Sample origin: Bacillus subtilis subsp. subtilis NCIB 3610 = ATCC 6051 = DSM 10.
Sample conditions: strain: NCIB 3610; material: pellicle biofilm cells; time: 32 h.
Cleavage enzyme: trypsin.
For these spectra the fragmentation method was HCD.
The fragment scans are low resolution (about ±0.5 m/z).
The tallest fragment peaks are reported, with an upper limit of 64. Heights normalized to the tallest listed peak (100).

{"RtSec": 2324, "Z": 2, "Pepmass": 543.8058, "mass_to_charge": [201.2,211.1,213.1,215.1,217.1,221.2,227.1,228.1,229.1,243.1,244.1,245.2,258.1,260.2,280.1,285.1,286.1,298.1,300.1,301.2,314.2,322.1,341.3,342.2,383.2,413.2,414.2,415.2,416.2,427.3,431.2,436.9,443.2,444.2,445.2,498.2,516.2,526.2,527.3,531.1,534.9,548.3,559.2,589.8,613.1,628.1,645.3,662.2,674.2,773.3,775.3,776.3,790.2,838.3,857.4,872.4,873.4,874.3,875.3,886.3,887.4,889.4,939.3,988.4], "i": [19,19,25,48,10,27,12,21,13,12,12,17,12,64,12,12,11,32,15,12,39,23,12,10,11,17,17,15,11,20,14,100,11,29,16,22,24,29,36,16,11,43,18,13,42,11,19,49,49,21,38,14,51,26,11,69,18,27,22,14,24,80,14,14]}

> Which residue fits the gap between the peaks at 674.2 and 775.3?
The separation is 101.1, consistent with threonine (T) at residue mass 101.0.

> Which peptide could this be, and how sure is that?
LTPTDLADIK
Est. probability: 95%
Next best: none in contention

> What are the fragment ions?
215.1 b_2, 243.1 y_2-17, 260.2 y_2, 280.1 y_5(2+), 413.2 b_4, 436.9 y_8(2+), 534.9 prec-18(2+), 559.2 y_5, 674.2 y_6, 775.3 y_7, 776.3 y_7+i, 872.4 y_8, 873.4 y_8+i

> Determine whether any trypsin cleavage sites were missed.
No site was missed.